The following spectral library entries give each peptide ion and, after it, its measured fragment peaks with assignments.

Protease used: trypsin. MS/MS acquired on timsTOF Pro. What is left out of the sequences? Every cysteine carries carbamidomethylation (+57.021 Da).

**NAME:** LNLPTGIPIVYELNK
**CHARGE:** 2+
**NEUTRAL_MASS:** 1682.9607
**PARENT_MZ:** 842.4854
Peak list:
975.539;1.00 y8
672.374;0.68 y12(2+)
709.421;0.36 b7
596.336;0.36 b6
728.916;0.30 y13(2+)
341.213;0.24 b3
666.336;0.22 y5
663.871;0.18 y12-NH3(2+)
1344.740;0.16 y12 M+1
579.311;0.16 b6-NH3
1344.774;0.15
1343.744;0.14 y12
483.295;0.13
228.130;0.12 b2
421.235;0.12 b4-NH3
687.393;0.11
719.912;0.11 y13-H2O(2+)
664.391;0.11
750.896;0.10
369.207;0.09 int LPTG
1145.655;0.09 y10
503.273;0.09 y4
844.886;0.09
482.297;0.09
750.404;0.08
485.302;0.08
914.490;0.08
1007.574;0.07
1339.683;0.07
682.420;0.07
325.178;0.07
821.427;0.07
466.221;0.07
693.375;0.06
803.391;0.06
844.436;0.06
717.396;0.06
1064.614;0.06
984.549;0.06
844.385;0.06
1146.640;0.06
833.974;0.06 precursor-NH3(2+)
976.517;0.06
393.180;0.06
596.280;0.05
718.597;0.05
750.387;0.05
752.403;0.05
759.385;0.05
374.230;0.05 y3
473.194;0.05
524.108;0.05
489.280;0.05
602.313;0.05 int PIVYE
692.393;0.05 b7-NH3
357.137;0.05
834.854;0.05
403.165;0.05
703.476;0.05
1089.619;0.05
674.813;0.05
783.437;0.05
774.410;0.05
607.374;0.05
Match confidence: secure, 99%